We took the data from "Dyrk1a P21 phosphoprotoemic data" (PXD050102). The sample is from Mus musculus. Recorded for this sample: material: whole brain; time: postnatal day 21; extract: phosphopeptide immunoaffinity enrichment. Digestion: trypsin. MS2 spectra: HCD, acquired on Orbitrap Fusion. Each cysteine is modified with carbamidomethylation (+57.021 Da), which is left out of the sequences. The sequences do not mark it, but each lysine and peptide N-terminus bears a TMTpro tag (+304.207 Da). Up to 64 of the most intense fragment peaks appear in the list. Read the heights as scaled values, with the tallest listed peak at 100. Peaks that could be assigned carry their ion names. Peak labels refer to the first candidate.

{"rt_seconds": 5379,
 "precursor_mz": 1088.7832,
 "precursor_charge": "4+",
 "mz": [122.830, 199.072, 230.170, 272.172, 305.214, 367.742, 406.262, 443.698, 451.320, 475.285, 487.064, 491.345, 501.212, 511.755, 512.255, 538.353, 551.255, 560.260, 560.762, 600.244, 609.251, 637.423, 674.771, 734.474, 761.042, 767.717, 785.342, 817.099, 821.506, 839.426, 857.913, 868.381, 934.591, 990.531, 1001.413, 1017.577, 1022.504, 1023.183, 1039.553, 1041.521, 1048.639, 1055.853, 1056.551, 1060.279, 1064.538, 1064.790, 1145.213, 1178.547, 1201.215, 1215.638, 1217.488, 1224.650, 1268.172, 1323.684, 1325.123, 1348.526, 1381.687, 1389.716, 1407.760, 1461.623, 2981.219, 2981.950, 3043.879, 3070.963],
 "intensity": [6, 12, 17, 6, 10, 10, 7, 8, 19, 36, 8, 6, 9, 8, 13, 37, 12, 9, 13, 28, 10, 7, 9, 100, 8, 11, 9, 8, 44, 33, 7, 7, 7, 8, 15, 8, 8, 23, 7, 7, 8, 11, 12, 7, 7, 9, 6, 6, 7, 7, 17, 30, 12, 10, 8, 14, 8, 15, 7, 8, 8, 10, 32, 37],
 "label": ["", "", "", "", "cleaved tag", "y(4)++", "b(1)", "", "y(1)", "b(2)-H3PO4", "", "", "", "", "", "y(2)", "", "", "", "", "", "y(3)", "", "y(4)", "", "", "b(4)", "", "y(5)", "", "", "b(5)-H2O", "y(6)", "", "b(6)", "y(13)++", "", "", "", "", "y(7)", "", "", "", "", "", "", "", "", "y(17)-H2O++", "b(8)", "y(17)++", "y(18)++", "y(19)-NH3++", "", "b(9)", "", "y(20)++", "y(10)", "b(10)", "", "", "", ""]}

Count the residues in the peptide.
Peptide length = 31 residues.

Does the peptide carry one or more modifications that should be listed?
The answer is yes: phosphorylation on S2.

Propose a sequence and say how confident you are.
1) TS[+79.9663]PDTDSEMLIDQSPSDDKGHTEENLSPVSK (very strong, 98%)

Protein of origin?
Soluble lamin-associated protein of 75 kDa (Fam169a, Q5XG69), residues 486 to 516.

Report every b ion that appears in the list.
b1, b4, b6, b8, b9 and b10.